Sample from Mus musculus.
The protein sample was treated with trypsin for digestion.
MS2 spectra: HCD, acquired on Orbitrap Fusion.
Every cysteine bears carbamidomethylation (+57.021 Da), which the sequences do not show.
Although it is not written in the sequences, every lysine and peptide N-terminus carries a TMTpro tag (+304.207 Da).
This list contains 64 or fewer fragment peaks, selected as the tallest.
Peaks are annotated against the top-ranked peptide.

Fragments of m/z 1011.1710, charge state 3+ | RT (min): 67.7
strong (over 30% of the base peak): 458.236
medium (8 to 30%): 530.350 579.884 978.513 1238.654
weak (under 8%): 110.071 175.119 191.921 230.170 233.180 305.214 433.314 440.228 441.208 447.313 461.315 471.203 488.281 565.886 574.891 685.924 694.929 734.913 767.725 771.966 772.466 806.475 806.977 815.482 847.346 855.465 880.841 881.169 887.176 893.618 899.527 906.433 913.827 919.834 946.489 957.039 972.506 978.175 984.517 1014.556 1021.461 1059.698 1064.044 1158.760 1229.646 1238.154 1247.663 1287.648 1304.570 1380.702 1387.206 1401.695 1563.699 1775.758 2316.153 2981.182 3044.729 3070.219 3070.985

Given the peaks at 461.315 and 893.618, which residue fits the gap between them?
The residue matching the gap of 432.303 is lysine (K) with a TMTpro tag, residue mass 432.302.

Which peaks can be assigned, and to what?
{"175.119": "y1", "458.236": "y4", "906.433": "y8", "1021.461": "y9", "1304.570": "y12", "1563.699": "y15", "1775.758": "y17", "461.315": "b1", "893.618": "b2", "447.313": "b2(2+)", "734.913": "b7(2+)", "1287.648": "b18(2+)", "440.228": "y4-18", "441.208": "y4-17", "1059.698": "b4-98", "530.350": "b4-98(2+)", "1158.760": "b5-98", "579.884": "b5-98(2+)", "685.924": "b7-98(2+)", "771.966": "b9-98(2+)", "815.482": "b10-98(2+)", "855.465": "b10-18(2+)", "899.527": "b12-98(2+)", "957.039": "b13-98(2+)", "1014.556": "b14-98(2+)", "1238.654": "b18-98(2+)", "978.513": "p-98(3+)", "305.214": "whole tag", "772.466": "b9-98(2+) M+1"}

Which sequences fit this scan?
RKPS(+79.97)VPDTASPADDSFVDPGER (prob. 99%)

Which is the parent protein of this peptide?
SH2/SH3 adapter protein Nck1 (Nck1, Q99M51), residues 82 to 103.

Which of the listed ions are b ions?
b1, b2, b7 and b18.